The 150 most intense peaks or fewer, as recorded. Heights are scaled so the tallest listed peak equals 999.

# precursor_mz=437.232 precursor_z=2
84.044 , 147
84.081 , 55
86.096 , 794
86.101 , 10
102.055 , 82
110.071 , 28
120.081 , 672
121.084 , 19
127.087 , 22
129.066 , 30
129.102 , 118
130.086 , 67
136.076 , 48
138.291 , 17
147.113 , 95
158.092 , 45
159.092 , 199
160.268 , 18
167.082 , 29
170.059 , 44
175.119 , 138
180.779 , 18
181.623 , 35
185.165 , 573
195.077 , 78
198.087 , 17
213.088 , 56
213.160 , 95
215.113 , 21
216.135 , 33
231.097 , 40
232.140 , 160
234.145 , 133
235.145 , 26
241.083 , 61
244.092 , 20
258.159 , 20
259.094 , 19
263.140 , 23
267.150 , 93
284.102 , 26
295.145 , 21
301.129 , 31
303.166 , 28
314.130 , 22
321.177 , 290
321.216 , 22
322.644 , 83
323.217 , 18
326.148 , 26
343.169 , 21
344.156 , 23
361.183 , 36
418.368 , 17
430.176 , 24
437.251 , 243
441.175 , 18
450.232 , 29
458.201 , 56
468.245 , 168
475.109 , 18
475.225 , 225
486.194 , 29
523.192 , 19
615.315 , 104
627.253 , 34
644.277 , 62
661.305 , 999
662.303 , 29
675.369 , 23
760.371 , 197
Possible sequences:
1) IVWNEGR, near certain, 99%
Mods: none
Molecular formula: C39H60N12O11
Calculated monoisotopic mass: 872.4505 Da
Cleavages seen: 6 of 6
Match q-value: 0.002
Neutral mass: 872.449 Da
Residues the ladder does not order: none
Identified fragments: y5 = 661.31, L/I immonium = 86.10, a2 = 185.17, y4 = 475.23, W immonium = 159.09, y6 = 760.37, y2 = 232.14, E-H2O immonium = 84.04, y1 = 175.12, b2 = 213.16, y5-NH3²⁺ = 322.64, E immonium = 102.06, y5-NH3 = 644.28, y4-NH3 = 458.20, y1-NH3 = 158.09, y3 = 361.18, internal-WN = 301.13, y5 iso1 = 662.30, y3-NH3 = 344.16, y3-H2O = 343.17, y2-NH3 = 215.11, internal-NE = 244.09

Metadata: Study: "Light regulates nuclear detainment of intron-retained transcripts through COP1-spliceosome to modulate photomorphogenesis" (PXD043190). The sample originates from Arabidopsis thaliana. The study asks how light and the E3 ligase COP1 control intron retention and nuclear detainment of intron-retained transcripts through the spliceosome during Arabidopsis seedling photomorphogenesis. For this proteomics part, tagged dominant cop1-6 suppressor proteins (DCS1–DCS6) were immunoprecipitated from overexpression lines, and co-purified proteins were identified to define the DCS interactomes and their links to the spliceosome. Experimental condition: genotype: DCS1 overexpression (YFP tag); treatment: immunoprecipitation bait DCS1 (YFP tag). Proteins were proteolysed with trypsin. Fragment spectra were generated by HCD and measured on Orbitrap Fusion.